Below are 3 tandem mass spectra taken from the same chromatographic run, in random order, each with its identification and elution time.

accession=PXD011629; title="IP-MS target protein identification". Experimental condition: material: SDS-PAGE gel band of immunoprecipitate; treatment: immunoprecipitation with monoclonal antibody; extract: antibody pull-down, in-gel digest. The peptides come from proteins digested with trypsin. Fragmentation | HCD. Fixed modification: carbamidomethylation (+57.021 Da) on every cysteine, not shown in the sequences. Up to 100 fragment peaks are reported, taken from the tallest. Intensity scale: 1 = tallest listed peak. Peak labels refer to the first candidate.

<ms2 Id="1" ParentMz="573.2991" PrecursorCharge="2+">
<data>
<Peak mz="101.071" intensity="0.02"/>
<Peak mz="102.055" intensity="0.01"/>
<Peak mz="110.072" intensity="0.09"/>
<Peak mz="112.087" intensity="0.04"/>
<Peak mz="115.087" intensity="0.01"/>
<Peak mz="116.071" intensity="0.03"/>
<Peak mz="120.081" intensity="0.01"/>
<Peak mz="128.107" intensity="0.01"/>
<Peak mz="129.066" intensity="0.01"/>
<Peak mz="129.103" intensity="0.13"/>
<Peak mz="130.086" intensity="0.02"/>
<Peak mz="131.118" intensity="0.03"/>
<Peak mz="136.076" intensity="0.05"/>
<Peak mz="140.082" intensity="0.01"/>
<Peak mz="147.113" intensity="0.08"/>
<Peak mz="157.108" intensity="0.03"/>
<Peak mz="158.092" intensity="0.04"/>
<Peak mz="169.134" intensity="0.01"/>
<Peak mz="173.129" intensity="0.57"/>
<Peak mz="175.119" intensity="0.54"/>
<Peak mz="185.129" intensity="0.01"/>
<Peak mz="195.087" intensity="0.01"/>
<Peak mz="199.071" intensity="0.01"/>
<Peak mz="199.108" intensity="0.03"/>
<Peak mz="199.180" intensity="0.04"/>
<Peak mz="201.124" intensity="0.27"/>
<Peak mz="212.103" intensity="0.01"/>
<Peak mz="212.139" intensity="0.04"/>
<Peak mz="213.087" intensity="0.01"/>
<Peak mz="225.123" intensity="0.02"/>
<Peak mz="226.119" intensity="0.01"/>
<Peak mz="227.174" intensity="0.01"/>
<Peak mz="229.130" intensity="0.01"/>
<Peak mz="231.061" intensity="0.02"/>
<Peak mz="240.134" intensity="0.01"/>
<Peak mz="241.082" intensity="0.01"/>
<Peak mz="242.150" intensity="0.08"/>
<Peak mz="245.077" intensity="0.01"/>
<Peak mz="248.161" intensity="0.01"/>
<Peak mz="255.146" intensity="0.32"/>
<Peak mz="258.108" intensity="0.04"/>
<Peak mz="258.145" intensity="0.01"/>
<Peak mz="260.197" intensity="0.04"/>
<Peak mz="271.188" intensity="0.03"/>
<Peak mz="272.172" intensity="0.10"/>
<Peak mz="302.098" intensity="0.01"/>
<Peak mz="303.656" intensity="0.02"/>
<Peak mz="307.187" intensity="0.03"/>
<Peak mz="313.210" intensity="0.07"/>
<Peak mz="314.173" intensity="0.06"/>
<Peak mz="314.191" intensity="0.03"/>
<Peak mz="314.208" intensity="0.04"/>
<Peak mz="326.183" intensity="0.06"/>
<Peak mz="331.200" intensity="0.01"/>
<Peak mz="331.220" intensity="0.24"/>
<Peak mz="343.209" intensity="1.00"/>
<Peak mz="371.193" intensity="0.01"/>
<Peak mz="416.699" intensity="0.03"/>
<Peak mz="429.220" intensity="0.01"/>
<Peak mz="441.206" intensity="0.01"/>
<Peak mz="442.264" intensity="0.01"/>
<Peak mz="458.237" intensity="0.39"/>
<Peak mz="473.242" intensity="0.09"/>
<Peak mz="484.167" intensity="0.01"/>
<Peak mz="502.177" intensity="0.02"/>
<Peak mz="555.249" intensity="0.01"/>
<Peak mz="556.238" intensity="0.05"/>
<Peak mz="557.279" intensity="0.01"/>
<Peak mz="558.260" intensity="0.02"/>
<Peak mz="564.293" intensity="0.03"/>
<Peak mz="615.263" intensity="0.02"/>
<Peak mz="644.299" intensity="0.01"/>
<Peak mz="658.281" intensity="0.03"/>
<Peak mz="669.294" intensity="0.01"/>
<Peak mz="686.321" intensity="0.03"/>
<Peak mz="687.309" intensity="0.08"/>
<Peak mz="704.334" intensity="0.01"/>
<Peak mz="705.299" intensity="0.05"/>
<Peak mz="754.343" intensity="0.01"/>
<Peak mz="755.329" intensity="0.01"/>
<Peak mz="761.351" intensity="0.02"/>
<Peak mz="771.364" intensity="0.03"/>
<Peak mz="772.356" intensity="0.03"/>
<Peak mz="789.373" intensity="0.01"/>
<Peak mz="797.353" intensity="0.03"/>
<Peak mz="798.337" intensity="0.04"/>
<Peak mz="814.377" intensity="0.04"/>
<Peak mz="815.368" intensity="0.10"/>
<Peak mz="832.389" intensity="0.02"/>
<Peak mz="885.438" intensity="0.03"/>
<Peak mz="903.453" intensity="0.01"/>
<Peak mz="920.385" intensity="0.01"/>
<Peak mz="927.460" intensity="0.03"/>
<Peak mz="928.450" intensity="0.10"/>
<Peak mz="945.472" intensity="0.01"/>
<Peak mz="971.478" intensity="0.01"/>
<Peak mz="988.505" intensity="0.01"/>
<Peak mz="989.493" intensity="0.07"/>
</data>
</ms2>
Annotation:
175.119,y_1
331.220,y_2
704.334,y_5
832.389,y_6
416.699,y_6^2
945.472,y_7
473.242,y_7^2
201.124,b_2
314.208,b_3
442.264,b_4
815.368,b_7
971.478,b_8
157.108,y_1-H2O
158.092,y_1-NH3
313.210,y_2-H2O
314.191,y_2-NH3
429.220,y_3-NH3
557.279,y_4-H2O
558.260,y_4-NH3
686.321,y_5-H2O
687.309,y_5-NH3
814.377,y_6-H2O
927.460,y_7-H2O
928.450,y_7-NH3
173.129,a_2
564.293,parent-H2O^2
371.193,LQE internal
502.177,QEEN(+0.98) internal
101.071,Q immonium
102.055,E immonium
112.087,R-NH3 immonium
Proposed peptide: SILQEEN(+0.98)RR
Certainty: almost certain
Could also be: n/a
tR = 27.2 min

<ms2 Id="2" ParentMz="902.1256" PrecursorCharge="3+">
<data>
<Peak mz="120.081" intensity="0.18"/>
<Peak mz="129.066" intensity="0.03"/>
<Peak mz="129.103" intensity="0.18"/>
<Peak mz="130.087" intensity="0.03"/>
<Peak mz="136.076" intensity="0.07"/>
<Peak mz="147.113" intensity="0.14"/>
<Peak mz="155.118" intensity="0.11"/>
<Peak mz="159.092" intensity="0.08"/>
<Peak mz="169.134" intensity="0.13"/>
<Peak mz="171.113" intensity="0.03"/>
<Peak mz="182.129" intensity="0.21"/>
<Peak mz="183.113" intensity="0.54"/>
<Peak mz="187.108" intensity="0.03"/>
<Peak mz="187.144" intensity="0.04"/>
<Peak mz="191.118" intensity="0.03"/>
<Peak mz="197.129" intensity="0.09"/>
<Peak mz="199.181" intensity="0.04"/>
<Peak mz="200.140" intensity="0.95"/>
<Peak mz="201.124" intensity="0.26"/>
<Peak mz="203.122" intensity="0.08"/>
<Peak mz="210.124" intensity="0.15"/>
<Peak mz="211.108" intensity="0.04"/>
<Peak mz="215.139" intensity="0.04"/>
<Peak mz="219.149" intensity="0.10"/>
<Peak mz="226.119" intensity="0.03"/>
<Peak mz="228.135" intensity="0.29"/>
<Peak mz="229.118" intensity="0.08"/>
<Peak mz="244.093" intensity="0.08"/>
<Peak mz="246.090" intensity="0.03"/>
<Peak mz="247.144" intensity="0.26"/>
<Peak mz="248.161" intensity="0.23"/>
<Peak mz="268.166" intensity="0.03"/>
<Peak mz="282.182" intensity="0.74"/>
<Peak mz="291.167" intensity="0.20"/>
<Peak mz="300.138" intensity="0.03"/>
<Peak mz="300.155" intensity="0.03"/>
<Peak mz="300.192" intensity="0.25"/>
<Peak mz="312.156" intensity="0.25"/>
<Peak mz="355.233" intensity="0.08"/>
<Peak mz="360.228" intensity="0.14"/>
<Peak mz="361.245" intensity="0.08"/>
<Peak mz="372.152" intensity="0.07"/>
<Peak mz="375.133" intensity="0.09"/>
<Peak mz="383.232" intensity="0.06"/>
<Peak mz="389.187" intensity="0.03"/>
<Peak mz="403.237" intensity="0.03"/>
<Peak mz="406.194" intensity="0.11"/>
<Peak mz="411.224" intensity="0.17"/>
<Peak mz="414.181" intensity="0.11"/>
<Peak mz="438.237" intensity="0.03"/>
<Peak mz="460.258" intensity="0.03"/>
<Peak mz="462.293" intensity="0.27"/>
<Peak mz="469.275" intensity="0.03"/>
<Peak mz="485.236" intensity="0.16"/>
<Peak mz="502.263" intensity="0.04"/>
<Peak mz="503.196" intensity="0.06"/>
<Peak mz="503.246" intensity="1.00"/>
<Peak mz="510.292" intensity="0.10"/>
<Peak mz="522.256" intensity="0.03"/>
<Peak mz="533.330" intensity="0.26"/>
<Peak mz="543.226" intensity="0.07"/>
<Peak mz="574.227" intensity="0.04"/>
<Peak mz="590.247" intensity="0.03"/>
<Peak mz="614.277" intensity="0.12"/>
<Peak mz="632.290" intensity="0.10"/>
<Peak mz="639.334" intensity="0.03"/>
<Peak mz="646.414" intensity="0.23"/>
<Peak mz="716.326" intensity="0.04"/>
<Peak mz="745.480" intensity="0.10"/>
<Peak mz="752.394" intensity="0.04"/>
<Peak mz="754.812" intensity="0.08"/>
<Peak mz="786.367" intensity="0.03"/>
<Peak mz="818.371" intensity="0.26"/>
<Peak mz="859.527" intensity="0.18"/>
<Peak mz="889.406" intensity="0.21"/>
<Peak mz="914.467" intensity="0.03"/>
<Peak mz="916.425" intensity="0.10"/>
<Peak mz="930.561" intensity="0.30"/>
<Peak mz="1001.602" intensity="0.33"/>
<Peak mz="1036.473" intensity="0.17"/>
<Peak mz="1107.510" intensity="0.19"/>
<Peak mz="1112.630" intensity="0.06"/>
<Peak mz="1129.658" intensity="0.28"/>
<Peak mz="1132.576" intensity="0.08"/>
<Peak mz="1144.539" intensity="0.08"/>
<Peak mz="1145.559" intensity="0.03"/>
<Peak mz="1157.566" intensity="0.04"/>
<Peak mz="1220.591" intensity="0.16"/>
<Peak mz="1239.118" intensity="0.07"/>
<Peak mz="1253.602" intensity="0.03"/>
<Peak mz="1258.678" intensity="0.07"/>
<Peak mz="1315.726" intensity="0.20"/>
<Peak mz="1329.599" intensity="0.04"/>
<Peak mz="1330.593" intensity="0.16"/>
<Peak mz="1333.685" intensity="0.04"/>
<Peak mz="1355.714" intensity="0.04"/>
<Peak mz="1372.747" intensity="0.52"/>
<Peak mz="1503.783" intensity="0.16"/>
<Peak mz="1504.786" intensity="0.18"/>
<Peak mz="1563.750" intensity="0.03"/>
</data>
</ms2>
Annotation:
147.113,y_1
291.167,y_3
406.194,y_4
503.246,y_5
632.290,y_6
818.371,y_7
889.406,y_8
1036.473,y_9
1107.510,y_10
1220.591,y_11
1333.685,y_12
1239.118,y_22^2
228.135,b_2
129.103,y_1-H2O
130.087,y_1-NH3
485.236,y_5-H2O
614.277,y_6-H2O
210.124,b_2-H2O
211.108,b_2-NH3
522.256,b_5-NH3
1253.602,b_11-NH3
200.140,a_2
312.156,PVD internal
403.237,IAFA internal
411.224,VPVD internal
510.292,PVDVV internal
639.334,PVDVVE internal
120.081,F immonium
159.092,W immonium
Proposed peptide: QVPVDVVEM(+15.99)KETIIAFAWEPN(+0.98)GSK
Certainty: almost certain
Could also be: n/a
tR = 54.5 min

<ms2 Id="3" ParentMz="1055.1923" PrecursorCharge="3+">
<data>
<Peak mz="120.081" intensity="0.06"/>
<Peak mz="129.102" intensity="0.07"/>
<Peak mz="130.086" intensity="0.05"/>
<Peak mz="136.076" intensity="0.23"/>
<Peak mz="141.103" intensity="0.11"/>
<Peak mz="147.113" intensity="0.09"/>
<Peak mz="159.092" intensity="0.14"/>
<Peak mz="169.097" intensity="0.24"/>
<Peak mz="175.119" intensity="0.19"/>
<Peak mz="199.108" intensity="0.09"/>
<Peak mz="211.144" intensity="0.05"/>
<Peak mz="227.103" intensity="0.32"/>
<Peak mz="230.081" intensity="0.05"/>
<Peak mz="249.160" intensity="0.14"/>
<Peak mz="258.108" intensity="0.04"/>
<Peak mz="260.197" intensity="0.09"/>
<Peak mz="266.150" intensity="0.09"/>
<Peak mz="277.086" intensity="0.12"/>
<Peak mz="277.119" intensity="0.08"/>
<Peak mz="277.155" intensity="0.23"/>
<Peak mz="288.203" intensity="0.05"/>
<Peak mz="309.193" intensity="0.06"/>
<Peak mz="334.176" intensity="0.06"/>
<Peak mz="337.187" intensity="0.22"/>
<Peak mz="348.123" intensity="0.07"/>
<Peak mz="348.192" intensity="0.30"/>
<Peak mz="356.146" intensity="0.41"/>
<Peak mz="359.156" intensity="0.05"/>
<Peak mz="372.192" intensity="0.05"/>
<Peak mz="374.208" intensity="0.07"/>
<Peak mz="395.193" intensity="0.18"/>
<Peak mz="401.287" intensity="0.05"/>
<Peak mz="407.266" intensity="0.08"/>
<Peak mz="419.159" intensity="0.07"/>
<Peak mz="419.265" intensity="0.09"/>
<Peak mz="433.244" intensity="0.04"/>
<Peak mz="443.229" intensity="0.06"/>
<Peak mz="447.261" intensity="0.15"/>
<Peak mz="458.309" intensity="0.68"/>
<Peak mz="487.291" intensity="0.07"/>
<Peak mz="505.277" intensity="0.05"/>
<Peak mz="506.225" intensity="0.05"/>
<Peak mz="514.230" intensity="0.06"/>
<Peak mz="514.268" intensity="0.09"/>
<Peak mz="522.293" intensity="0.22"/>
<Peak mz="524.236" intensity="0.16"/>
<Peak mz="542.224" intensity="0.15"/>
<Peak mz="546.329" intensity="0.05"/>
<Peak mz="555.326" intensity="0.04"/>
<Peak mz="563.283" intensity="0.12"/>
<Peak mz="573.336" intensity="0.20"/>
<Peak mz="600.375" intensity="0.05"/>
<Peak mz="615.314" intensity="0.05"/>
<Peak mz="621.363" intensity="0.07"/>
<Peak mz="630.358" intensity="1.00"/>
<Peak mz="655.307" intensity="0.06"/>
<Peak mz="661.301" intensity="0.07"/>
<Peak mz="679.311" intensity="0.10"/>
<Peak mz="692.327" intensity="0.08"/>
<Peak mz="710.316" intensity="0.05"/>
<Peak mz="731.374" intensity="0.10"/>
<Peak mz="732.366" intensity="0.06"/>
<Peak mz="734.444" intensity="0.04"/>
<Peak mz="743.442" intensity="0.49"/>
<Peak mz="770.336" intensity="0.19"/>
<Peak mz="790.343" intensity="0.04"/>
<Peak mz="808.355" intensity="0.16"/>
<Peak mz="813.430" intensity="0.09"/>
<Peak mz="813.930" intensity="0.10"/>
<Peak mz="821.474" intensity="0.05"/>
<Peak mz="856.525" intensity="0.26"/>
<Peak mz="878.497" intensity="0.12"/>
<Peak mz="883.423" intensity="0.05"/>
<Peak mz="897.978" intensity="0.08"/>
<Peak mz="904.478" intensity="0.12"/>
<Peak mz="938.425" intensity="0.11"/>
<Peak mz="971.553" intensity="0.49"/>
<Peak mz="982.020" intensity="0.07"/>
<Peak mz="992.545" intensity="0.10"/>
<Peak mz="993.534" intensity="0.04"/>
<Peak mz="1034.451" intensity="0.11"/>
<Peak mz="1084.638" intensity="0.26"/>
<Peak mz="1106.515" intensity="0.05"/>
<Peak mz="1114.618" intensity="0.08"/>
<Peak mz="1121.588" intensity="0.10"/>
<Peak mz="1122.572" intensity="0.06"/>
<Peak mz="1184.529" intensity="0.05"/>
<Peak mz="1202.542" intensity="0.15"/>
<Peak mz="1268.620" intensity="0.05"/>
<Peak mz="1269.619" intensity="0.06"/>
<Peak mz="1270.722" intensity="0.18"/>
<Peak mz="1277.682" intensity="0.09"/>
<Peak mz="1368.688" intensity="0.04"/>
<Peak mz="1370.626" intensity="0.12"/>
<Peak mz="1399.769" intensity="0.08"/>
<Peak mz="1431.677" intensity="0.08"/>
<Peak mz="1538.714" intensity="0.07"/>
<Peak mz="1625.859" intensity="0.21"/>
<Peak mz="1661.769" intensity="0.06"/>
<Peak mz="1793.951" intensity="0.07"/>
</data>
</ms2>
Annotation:
175.119,y_1
288.203,y_2
401.287,y_3
458.309,y_4
573.336,y_5
630.358,y_6
743.442,y_7
856.525,y_8
971.553,y_9
1084.638,y_10
1270.722,y_11
1399.769,y_12
1625.859,y_14
813.430,y_14^2
1793.951,y_16
277.119,b_2
679.311,b_6
808.355,b_7
1034.451,b_9
1202.542,b_11
1370.626,b_13
1538.714,b_15
372.192,b_3-H2O
443.229,b_4-H2O
514.268,b_5-H2O
615.314,b_6-CH4SO
661.301,b_6-H2O
790.343,b_7-H2O
1184.529,b_11-H2O
141.103,PA-CO internal
169.097,PA internal
199.108,EP-CO internal
227.103,EP internal
266.150,PAP internal
277.086,M(+15.99)E internal
337.187,PAPA internal
348.123,AM(+15.99)E internal
356.146,EPE internal
395.193,PEPA internal
419.159,AAM(+15.99)E internal
505.277,PAPAPA internal
524.236,PAPEE internal
542.224,PEEW internal
563.283,PEPAPA internal
655.307,PEEWL internal
710.316,PAPEEW internal
770.336,PEEWLD internal
120.081,F immonium
159.092,W immonium
813.930,y_14^2 isotope
Proposed peptide: EFLAAM(+15.99)EPEPAPAPAPEEWLDILGN(+0.98)GLLR
Certainty: almost certain
Could also be: n/a
tR = 67.6 min